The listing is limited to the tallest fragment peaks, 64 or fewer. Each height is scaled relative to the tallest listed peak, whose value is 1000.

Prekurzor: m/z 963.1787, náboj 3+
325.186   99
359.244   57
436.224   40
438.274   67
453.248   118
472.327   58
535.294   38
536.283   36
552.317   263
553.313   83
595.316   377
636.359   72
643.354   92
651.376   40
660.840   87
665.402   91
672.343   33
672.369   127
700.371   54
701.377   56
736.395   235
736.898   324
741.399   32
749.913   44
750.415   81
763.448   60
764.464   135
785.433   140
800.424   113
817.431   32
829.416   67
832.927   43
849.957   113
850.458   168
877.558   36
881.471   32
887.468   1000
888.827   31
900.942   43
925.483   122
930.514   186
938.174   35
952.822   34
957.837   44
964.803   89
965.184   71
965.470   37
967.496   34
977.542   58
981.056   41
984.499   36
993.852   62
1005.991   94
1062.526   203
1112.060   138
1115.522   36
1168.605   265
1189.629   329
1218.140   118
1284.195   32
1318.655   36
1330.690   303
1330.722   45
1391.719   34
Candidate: INPQVIVLC[Carbamidomethyl]HGGPIAEPDDVQYILAR 0.50; alternatively INPQVIVLC[Carbamidomethyl]HGGPLAEPDDVQYILAR 0.50
Neutral mass: 2886.514 Da
Peaks accounted for under the best match: 887.468: y24(3+), 595.316: y10(2+), 1189.629: y10, 1330.690: y24(2+), 1168.605: y21(2+), 552.317: b5, 1062.526: y19(2+), 850.458: b16(2+) 13C, 785.433: b15(2+), 1112.060: y20(2+), 764.464: b7, 925.483: y25(3+), 453.248: b4, 1218.140: y22(2+), 800.424: y14(2+), 849.957: b16(2+), 325.186: b3, 1005.991: y18(2+), 665.402: b6, 438.274: int. PQVI, 763.448: y6, 472.327: y4, 977.542: y8, 359.244: y3, 749.913: b14(2+), 436.224: b4-NH3, 535.294: b5-NH3, 1318.655: y11, 877.558: b8, 741.399: b14-NH3(2+)

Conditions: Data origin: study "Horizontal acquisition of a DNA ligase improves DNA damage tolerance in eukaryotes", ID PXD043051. The origin of the sample is Adineta vaga. Sample conditions: material: whole animal soluble protein extract. Protease used: trypsin. For these measurements the instrument was timsTOF Pro.